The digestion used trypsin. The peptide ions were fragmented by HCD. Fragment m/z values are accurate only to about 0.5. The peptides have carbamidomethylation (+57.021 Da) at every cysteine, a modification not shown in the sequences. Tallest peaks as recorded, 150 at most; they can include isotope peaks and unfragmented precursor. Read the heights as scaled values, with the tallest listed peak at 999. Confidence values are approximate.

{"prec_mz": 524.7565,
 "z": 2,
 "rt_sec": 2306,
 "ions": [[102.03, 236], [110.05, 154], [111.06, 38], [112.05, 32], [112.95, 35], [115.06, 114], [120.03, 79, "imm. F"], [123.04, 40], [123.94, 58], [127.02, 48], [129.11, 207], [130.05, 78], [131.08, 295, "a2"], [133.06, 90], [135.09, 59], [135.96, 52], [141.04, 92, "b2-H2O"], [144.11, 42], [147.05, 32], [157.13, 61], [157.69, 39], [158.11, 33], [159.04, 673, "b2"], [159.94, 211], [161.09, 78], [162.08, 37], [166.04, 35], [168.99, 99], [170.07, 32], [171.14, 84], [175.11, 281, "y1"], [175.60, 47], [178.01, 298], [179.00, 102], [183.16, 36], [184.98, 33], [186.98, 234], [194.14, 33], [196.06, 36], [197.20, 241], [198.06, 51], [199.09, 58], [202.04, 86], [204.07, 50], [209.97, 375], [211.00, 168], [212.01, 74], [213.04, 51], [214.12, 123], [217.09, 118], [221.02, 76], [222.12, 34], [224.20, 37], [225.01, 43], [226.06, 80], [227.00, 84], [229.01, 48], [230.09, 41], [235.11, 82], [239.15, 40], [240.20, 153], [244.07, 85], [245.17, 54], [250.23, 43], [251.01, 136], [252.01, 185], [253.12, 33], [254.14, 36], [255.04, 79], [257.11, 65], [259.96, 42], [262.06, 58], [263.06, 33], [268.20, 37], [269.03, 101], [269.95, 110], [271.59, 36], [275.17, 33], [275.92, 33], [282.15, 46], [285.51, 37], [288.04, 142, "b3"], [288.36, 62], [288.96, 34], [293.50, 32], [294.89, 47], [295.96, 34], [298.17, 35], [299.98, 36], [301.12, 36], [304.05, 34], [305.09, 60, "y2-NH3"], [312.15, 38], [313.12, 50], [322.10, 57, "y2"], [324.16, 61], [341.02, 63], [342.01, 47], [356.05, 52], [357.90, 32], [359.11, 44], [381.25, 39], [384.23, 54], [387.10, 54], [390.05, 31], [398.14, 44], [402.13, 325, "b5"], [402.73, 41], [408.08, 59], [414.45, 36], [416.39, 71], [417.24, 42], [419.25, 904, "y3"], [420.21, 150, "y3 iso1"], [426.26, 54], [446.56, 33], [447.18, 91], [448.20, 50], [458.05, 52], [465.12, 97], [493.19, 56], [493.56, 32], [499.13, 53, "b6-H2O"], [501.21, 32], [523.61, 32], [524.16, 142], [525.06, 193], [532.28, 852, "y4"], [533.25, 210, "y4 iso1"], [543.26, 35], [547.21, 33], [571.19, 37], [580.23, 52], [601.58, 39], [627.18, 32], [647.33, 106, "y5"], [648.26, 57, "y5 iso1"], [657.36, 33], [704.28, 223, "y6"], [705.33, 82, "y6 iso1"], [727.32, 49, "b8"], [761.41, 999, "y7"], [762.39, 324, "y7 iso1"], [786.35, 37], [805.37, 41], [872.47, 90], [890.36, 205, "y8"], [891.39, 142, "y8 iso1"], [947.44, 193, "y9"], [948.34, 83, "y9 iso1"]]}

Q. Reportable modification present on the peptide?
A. The answer is no.

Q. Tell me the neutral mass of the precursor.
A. The m/z less the proton mass (1.00728), all multiplied by 2, is 1047.498 Da.

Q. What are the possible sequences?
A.
  TGEGGDIPFR (99%)

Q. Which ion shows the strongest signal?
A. m/z 761.41 corresponds to y7, i.e. the last 7 residues (GGDIPFR), charge 1+.

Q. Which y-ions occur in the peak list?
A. y1, y2, y3, y4, y5, y6, y7, y8 and y9.